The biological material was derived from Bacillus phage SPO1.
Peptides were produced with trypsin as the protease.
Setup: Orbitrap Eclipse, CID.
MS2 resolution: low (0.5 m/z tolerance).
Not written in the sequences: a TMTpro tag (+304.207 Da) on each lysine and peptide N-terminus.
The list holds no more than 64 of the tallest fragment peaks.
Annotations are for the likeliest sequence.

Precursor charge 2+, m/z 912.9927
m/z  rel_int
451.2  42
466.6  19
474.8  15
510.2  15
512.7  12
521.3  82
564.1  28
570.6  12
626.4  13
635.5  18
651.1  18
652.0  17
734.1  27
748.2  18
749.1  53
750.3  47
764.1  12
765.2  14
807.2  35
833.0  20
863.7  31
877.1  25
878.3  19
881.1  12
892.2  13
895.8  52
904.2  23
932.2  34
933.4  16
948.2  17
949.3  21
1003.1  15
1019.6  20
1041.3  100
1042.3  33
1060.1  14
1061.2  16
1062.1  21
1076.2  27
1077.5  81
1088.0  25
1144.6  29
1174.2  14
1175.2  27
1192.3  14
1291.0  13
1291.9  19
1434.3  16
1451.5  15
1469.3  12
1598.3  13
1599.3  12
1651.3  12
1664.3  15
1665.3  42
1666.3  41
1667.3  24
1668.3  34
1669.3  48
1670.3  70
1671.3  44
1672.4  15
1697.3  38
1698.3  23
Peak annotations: {"b4+": 749.1, "y9+": 1076.2, "b5+ or y7+": 877.1, "y5+": 651.1, "y8+ or b6+": 948.2, "b7+": 1061.2, "y8++": 474.8, "b8+": 1174.2, "y6+": 764.1}
Candidate sequences:
- SNQDQALIFELSR, 90%
Molecular formula: C73[13C]7H130N20[15N]2O26
Mass error: +0.3 ppm
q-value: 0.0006
Measured neutral mass: 1823.971 Da
Order not shown by the fragments: S1-D4, A6-L7, F9-R13